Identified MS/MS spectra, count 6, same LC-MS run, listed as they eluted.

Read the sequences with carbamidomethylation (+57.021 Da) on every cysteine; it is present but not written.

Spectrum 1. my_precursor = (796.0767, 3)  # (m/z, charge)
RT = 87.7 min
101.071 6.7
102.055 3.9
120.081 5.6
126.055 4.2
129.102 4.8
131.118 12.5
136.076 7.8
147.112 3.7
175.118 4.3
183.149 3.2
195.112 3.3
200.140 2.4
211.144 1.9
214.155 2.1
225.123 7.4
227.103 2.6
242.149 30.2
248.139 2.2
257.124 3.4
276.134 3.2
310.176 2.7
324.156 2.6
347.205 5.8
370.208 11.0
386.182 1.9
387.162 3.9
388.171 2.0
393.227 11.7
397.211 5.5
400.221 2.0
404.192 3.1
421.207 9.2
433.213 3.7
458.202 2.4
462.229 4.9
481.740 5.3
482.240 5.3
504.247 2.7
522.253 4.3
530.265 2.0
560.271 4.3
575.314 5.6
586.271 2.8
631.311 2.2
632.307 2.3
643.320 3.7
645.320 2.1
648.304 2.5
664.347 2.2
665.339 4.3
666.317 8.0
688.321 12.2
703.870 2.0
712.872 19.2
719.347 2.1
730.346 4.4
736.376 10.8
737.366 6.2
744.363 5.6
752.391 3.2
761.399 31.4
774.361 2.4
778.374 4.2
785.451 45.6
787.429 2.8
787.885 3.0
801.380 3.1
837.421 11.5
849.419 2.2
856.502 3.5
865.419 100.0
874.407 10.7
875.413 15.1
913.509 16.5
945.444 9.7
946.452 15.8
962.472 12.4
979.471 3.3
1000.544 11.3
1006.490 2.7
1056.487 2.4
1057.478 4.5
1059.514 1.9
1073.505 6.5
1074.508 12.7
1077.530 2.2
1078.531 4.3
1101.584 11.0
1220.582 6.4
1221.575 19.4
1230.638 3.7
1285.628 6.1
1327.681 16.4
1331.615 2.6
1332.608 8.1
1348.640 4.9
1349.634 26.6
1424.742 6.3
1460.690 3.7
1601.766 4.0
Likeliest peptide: RFPTYAEPPPETSGAPLIDTAR, probability 0.99
Peak identities: b7+ at 865.419, y7+ at 785.451, y15++ at 761.399, y14++ at 712.872, y9+ at 913.509, y13+ at 1327.681, b8+ at 962.472, y7++ at 393.227, a7+ at 837.421, y10+ at 1000.544, y11+ at 1101.584, b6+ at 736.376, b8-NH3+ at 945.444, internal EPPP at 421.207, Y immonium at 136.076, y14+ at 1424.742, b11+ at 1285.628, y3+ at 347.205, y5+ at 575.314, F immonium at 120.081, b8++ at 481.740, b8++ isotope at 482.240, y4+ at 462.229, internal PPPET at 522.253, b5+ at 665.339, y1+ at 175.118, b15+ at 1601.766, E immonium at 102.055, y12+ at 1230.638, b7++ at 433.213, b11++ at 643.320, internal PP at 195.112, y15-H2O++ at 752.391, internal PL-CO at 183.149, b15++ at 801.380, internal EPP at 324.156, internal EP at 227.103, b5-NH3+ at 648.304, y13++ at 664.347, b6-NH3+ at 719.347, b9++ at 530.265, y14-H2O++ at 703.870, b9+ at 1059.514, internal PL at 211.144
Probable co-eluting peptide: IQQFQAWGAYSYK (2+), giving y1+ at 147.112, b2+ at 242.149, y2+ at 310.176, b3+ at 370.208, y3+ at 397.211, y4+ at 560.271, y5+ at 631.311, y7+ at 874.407, y9+ at 1073.505

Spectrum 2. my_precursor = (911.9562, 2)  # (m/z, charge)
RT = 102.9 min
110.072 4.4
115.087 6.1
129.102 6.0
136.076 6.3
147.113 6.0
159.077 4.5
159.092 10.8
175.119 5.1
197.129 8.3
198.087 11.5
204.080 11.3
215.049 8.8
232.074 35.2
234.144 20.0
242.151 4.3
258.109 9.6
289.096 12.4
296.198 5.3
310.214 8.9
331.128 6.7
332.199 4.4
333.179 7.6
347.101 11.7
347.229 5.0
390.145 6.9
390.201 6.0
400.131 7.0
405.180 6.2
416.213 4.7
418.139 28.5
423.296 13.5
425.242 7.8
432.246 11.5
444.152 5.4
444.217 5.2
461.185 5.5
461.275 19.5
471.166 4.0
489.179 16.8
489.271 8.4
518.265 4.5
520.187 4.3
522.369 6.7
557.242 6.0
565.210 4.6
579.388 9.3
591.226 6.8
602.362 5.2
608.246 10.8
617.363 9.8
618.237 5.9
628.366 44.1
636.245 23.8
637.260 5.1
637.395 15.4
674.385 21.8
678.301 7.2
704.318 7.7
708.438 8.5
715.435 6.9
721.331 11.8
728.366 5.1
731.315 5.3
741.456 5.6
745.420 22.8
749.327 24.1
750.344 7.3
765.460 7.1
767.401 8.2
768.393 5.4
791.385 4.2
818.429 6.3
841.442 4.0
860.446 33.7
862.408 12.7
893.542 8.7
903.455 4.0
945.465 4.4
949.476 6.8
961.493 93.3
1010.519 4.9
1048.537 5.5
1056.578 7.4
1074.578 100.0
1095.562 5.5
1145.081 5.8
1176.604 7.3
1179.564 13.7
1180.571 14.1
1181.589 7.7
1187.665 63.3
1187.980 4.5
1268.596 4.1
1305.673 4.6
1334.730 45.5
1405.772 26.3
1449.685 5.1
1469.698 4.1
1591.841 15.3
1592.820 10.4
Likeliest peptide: ACGEAFLLTDAGGVNLSK, probability 0.99
Peak identities: y11+ at 1074.578, y10+ at 961.493, y12+ at 1187.665, y13+ at 1334.730, b2+ at 232.074, y9+ at 860.446, b4+ at 418.139, y14+ at 1405.772, b7+ at 749.327, b6+ at 636.245, y8+ at 745.420, y7+ at 674.385, y2+ at 234.144, y4+ at 461.275, b5+ at 489.179, y16+ at 1591.841, b8+ at 862.408, b3+ at 289.096, a7+ at 721.331, internal CGE at 347.101, a2+ at 204.080, a6+ at 608.246, y6+ at 617.363, internal GEA at 258.109, y11-H2O+ at 1056.578, b4-H2O+ at 400.131, a4+ at 390.145, internal GEAF at 405.180, y1-H2O+ at 129.102, y1+ at 147.113, b6-H2O+ at 618.237, a5+ at 461.185, b7-H2O+ at 731.315, y3+ at 347.229, internal AFL at 332.199, b5-H2O+ at 471.166

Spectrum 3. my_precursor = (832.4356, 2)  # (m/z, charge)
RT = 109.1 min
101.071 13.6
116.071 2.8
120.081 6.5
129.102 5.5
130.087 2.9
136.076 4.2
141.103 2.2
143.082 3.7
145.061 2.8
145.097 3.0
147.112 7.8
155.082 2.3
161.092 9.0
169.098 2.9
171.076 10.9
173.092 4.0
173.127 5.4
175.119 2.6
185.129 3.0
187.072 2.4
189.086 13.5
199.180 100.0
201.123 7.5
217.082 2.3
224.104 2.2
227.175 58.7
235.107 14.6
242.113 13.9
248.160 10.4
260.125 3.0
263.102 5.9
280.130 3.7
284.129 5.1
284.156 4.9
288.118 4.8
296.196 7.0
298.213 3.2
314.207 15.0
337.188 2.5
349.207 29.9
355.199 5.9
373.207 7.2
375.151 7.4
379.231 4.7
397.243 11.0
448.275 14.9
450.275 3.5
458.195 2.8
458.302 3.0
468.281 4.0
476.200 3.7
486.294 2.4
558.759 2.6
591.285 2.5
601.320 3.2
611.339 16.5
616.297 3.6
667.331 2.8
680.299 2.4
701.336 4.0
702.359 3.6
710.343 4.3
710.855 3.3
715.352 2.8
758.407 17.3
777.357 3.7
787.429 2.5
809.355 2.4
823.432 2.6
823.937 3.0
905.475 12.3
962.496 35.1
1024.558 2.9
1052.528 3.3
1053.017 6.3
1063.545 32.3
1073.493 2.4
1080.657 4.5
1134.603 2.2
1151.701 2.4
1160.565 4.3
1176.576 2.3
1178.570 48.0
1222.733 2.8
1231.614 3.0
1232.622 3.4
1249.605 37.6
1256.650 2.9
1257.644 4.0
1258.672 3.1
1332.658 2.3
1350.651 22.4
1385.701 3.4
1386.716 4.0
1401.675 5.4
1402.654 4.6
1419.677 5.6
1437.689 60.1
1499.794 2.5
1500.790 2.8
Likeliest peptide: LLSTADTGFFYVTTK, probability 0.99
Peak identities: a2+ at 199.180, y13+ at 1437.689, b2+ at 227.175, y10+ at 1178.570, y11+ at 1249.605, y8+ at 962.496, y9+ at 1063.545, y3+ at 349.207, y12+ at 1350.651, y6+ at 758.407, y5+ at 611.339, b3+ at 314.207, y4+ at 448.275, internal STA-H2O at 242.113, internal ST at 189.086, y7+ at 905.475, b4-H2O+ at 397.243, internal ST-H2O at 171.076, y2+ at 248.160, internal ST-CO at 161.092, y1+ at 147.112, internal LS at 201.123, internal STAD at 375.151, internal LSTA at 373.207, b3-H2O+ at 296.196, F immonium at 120.081, y13-H2O+ at 1419.677, y1-H2O+ at 129.102, internal LS-CO at 173.127, internal TAD at 288.118, y10-H2O+ at 1160.565, y13-H2O++ at 710.343, Y immonium at 136.076, b5-H2O+ at 468.281, internal TA at 173.092, b7+ at 702.359, y11-H2O++ at 616.297, b6+ at 601.320, prec-H2O++ isotope at 823.937, internal STA at 260.125, internal TA-CO at 145.097, y1-NH3+ at 130.087, prec-H2O++ at 823.432, internal AD at 187.072, b5+ at 486.294, internal DT at 217.082, internal TA-H2O at 155.082

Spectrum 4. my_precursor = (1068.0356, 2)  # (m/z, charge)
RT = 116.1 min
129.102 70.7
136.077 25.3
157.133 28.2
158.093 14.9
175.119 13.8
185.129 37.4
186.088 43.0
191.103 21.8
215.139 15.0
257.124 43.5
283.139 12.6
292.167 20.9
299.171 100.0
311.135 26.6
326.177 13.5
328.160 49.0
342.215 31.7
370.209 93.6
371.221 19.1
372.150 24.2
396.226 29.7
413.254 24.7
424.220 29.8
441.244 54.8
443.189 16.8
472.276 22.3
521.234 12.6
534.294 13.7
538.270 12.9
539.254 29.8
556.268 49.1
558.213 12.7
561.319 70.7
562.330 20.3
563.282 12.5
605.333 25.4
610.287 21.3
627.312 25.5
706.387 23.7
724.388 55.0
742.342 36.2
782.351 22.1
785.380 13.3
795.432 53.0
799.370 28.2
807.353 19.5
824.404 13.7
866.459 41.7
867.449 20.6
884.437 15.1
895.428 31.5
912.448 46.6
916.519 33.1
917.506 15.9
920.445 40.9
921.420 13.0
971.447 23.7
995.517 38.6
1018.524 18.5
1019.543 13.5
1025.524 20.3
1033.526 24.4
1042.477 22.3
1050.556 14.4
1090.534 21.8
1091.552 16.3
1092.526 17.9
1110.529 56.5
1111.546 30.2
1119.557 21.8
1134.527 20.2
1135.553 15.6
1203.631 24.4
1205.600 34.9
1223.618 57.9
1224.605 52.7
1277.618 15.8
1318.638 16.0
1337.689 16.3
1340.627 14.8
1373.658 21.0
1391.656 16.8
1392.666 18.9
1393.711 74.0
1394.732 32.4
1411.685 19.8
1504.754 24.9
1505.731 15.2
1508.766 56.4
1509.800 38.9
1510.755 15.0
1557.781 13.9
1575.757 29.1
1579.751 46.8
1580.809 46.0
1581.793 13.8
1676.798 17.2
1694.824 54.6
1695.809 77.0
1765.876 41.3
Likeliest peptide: LANAADADGLLDEAAYKELTA, probability 0.90
Peak identities: b3+ at 299.171, b4+ at 370.209, y13+ at 1393.711, y5+ at 561.319, y11+ at 1223.618, y10+ at 1110.529, y14+ at 1508.766, y6+ at 724.388, b5+ at 441.244, y16+ at 1694.824, y7+ at 795.432, b6+ at 556.268, internal ANAA at 328.160, b10+ at 912.448, internal ANA at 257.124, internal AN at 186.088, y8+ at 866.459, y17+ at 1765.876, y9+ at 995.517, b2+ at 185.129, b8+ at 742.342, y11-H2O+ at 1205.600, a4+ at 342.215, b10-NH3+ at 895.428, b5-NH3+ at 424.220, b6-NH3+ at 539.254, a2+ at 157.133, b9+ at 799.370, b7+ at 627.312, Y immonium at 136.077, a5+ at 413.254, internal NAAD at 372.150, y6-H2O+ at 706.387, internal KELT at 472.276, y2+ at 191.103, b7-NH3+ at 610.287, internal YK at 292.167, b11+ at 1025.524, b15+ at 1411.685, y10-H2O+ at 1092.526, y16-H2O+ at 1676.798, internal LT at 215.139, internal AN-CO at 158.093, b14+ at 1340.627, internal YKEL at 534.294, b6-H2O+ at 538.270

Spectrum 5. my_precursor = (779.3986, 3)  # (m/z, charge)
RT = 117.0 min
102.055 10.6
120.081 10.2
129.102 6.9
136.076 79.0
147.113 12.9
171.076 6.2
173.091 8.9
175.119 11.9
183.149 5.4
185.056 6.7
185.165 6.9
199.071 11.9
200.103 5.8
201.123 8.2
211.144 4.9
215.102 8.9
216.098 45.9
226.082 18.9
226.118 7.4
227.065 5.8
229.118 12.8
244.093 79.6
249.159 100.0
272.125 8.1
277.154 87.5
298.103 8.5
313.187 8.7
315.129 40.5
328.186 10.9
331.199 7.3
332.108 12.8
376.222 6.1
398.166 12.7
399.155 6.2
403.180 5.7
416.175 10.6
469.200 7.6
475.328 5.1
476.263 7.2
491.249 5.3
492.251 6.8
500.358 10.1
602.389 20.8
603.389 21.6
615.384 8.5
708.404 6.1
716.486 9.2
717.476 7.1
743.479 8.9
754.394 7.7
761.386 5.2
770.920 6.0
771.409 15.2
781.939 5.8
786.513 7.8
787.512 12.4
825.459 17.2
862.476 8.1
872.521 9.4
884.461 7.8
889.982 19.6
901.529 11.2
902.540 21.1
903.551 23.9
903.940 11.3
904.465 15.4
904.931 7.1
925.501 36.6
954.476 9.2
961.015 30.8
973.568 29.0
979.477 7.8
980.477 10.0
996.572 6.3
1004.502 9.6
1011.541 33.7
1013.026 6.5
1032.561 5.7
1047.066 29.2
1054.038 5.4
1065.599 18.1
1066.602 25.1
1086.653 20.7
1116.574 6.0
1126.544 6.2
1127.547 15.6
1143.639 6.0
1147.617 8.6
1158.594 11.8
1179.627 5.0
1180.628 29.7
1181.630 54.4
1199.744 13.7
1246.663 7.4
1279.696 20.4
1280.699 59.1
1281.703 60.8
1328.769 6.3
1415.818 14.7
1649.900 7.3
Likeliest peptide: NEATAAESFSELLTEKDVLLR, probability 0.90
Peak identities: b2+ at 244.093, a2+ at 216.098, b3+ at 315.129, y16++ at 925.501, y18++ at 1011.541, y17++ at 961.015, y19++ at 1047.066, y8+ at 973.568, y9+ at 1086.653, y15++ at 889.982, b2-H2O+ at 226.082, y14++ at 825.459, y12+ at 1415.818, y10+ at 1199.744, b4-H2O+ at 398.166, y1+ at 175.119, internal DVL at 328.186, b4+ at 416.175, E immonium at 102.055, F immonium at 120.081, y4+ at 500.358, y7+ at 872.521, y6+ at 743.479, b3-NH3+ at 298.103, y5+ at 615.384, internal AAE at 272.125, b5-H2O+ at 469.200, y14+ at 1649.900, y11+ at 1328.769, b4-NH3+ at 399.155, y12++ at 708.404, y13++ at 781.939, b2-NH3+ at 227.065
Probable co-eluting peptide: YLVDYDAIGATLIK (2+), giving y1+ at 147.113, b2+ at 277.154, b3+ at 376.222, b4+ at 491.249, y6+ at 602.389, y8+ at 786.513, y11+ at 1179.627

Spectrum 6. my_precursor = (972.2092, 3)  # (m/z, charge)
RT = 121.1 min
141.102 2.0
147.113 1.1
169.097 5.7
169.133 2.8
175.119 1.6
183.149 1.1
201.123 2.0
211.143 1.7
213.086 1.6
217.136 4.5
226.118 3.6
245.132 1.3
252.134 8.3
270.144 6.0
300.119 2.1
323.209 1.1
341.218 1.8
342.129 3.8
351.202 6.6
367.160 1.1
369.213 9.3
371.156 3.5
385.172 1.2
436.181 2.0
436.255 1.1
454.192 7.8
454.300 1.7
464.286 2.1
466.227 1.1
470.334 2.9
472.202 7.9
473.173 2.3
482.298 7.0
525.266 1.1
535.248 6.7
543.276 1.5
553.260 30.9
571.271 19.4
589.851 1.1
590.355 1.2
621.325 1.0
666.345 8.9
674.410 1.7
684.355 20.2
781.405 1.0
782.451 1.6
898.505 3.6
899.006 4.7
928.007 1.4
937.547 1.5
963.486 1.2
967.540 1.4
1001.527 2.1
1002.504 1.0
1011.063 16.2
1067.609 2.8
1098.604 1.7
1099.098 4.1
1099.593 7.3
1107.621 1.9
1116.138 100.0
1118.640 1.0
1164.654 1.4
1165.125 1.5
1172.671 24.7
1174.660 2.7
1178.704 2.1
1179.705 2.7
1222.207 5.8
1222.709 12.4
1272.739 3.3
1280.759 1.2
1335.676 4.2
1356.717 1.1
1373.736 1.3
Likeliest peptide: SDPATVIPLPQPVLLPVESSAERFPVR, probability 0.90
Peak identities: y20++ at 1116.138, b6-H2O+ at 553.260, y21++ at 1172.671, b7+ at 684.355, b6+ at 571.271, y18++ at 1011.063, y22++ isotope at 1222.709, internal PATV at 369.213, b7-H2O+ at 666.345, internal PAT-H2O at 252.134, b5+ at 472.202, b5-H2O+ at 454.192, internal PATVI at 482.298, internal PAT at 270.144, y22++ at 1222.207, internal PA at 169.097, y16++ isotope at 899.006, internal PQ at 226.118, y16++ at 898.505, b4+ at 371.156, y23++ at 1272.739, y19++ at 1067.609, b3+ at 300.119, internal TV at 201.123, internal PA-CO at 141.102, y20-NH3++ at 1107.621, internal IP at 211.143, y5+ at 674.410, internal DP at 213.086, y1+ at 175.119, a6+ at 543.276, y12+ at 1373.736, internal DPAT at 385.172, internal PLPQ at 436.255, internal IP-CO at 183.149, b8+ at 781.405

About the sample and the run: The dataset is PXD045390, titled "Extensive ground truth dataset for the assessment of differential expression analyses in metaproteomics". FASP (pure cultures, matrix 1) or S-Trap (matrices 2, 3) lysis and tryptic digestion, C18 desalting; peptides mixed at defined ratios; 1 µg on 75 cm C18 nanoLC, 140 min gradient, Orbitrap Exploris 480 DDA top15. Digest: trypsin. Instrument and fragmentation method: Orbitrap Exploris 480, HCD.